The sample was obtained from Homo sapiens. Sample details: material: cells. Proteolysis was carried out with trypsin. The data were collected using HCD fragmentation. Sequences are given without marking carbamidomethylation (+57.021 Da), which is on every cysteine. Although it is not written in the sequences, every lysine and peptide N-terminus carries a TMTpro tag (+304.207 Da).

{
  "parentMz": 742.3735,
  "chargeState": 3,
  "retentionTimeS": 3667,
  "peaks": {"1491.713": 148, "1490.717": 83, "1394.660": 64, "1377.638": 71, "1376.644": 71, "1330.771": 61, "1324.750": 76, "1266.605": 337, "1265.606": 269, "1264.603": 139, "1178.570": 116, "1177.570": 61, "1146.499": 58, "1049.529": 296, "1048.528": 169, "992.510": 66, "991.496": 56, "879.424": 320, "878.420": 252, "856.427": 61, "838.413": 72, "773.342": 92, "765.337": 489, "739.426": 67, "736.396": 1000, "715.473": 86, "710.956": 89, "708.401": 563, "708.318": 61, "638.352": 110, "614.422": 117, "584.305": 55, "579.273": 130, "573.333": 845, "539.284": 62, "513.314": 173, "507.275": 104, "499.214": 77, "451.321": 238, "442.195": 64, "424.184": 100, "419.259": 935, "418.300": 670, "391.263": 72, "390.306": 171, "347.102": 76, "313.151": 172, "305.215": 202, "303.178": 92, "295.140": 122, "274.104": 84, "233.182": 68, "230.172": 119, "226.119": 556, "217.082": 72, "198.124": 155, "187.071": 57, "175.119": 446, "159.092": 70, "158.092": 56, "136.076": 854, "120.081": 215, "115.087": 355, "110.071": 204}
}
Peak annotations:
y1 +R 175.119
y4 +CMI 579.273
y5 +E 708.318
y6 +G 765.337
y7 +L 878.420
y8 +L 991.496
y11 +SEG 1264.603
b1 +N 419.259
b3 +PG 573.333
b4 +Y 736.396
b7 +PQS 1048.528
b8 +E 1177.570
y1-NH3 158.092
a1 391.263
a4 708.401
EG internal 187.071
PQ-CO internal 198.124
SE internal 217.082
PQ internal 226.119
SEG internal 274.104
PQS-H2O internal 295.140
PQS internal 313.151
GEC internal 347.102
PQSE internal 442.195
PQSEG internal 499.214
Y immonium 136.076
intact tag 305.215
Putative IDs:
#1 NPGYPQSEGLLGECMIR, 0.99
Mods: only the fixed ones
Chemical formula: C89[13C]7H154N24[15N]2O30S2
Calculated monoisotopic mass: 2224.0941 Da
Mass error: +2.0 ppm
Share of listed intensity explained: 59%
Backbone bonds with an ion: 12 of 16
Source protein: Endophilin-A2 (SH3GL1, Q99961)
Position in protein: 83-99
Precursor neutral mass: 2224.099 Da
Residues whose order the peaks leave open: P2-G3, P5-Q6, C14-I16